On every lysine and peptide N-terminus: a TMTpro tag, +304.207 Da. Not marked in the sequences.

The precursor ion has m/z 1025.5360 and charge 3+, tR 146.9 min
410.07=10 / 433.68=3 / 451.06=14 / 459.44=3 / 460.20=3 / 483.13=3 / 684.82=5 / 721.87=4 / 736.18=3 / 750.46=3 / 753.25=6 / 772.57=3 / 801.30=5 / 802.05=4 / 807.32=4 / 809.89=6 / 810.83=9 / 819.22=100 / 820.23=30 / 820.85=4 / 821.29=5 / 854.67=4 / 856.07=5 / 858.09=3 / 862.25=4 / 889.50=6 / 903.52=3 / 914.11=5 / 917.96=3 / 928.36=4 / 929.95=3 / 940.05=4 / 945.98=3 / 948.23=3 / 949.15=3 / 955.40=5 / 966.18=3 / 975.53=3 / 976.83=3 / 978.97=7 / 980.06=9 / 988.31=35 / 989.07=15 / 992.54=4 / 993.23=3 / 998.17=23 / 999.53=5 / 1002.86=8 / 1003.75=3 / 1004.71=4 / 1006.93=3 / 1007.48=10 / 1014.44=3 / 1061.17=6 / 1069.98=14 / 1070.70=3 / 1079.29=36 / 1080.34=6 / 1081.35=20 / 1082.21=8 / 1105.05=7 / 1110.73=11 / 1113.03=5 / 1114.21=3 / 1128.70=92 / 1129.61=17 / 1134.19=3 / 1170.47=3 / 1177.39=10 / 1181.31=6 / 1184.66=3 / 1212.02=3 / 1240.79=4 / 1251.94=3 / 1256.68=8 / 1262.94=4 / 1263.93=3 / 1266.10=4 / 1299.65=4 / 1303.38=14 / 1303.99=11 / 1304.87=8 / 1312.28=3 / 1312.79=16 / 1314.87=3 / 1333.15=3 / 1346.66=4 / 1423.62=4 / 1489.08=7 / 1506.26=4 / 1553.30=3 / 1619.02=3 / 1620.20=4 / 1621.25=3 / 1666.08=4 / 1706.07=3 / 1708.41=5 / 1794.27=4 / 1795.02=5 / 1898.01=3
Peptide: EVQTGSVEENEISSTVM[Dioxidation]VPGTLK, 90%
Elemental formula: C118[13C]14H222N28[15N]4O48S; Calculated mass: 3073.5986 Da; Mass error: -4.0 ppm; Explained intensity: 46%; Bonds covered: 5 of 22; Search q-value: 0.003; Neutral mass: 3073.586 Da
Assigned peaks: y(5)++ or b(5)++ (410.07), y(1) (451.06), b(12)++ (810.83), y(5) or b(5) (819.22), b(16)-H2O++ or b(7)-NH3 (988.31), b(17)-H2O++ (1069.98), b(17)++ (1079.29), y(7) (1081.35), y(7) 13C (1082.21), y(18)++ or b(18)++ (1128.70), b(19)++ (1177.39), b(22)-H2O++ (1303.38), b(22)++ or y(22)-NH3++ (1312.79)

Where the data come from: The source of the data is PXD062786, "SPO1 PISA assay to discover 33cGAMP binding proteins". Taxonomy: Bacillus phage SPO1. Experimental condition: material: phage-infected cell lysate; extract: soluble protein after heat treatment (PISA); multiplexed conditions: buffer control, 3′3′-cGAMP 200 µM, 3′3′-cGG 200 µM; heat gradient 48–58 °C. The digesting enzyme was trypsin. Acquisition details: instrument Orbitrap Eclipse, fragmentation CID. Expect fragment mass errors of up to 0.5 m/z.